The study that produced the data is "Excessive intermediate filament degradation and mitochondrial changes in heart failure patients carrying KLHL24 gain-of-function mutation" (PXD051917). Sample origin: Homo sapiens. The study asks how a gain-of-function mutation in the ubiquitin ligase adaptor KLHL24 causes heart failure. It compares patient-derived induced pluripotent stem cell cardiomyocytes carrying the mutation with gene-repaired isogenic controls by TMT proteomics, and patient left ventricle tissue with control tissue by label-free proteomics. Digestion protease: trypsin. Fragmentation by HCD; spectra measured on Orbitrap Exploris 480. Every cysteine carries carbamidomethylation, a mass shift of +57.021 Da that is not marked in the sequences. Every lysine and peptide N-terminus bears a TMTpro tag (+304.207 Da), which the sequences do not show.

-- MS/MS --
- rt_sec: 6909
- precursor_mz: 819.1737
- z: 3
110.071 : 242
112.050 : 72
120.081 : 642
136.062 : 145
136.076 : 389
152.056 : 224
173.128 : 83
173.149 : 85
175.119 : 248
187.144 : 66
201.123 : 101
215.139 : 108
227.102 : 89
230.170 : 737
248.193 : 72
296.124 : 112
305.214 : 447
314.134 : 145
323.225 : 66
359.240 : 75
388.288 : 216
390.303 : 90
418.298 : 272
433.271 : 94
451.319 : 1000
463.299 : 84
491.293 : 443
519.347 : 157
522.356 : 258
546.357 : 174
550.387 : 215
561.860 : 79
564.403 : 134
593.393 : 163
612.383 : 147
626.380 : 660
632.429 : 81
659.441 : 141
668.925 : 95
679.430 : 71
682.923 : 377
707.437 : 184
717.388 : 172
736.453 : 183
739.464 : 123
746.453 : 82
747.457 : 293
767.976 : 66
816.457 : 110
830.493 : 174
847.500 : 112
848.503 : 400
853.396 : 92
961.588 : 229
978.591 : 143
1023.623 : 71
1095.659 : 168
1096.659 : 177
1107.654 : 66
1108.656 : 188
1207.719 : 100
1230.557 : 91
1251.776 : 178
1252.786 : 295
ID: KQSLGELIGTLNAAK
Probability correct: 0.99
Molecular formula: C91[13C]21H194N22[15N]6O31
Theoretical neutral mass: 2454.4991 Da
Mass error: +0.1 ppm
Intensity explained: 27%
Protein match: Triosephosphate isomerase (TPI1, P60174)
Organism: Homo sapiens
Neutral mass: 2454.499 Da
Labelled peaks: intact tag 305.214 | y1+ 451.319 | y2+ 522.356 | b5++ 561.860 | y3+ 593.393 | b6++ 626.380 | b7++ 682.923 | y4+ 707.437 | b8++ 739.464 | b9++ 767.976 | y7+ 978.591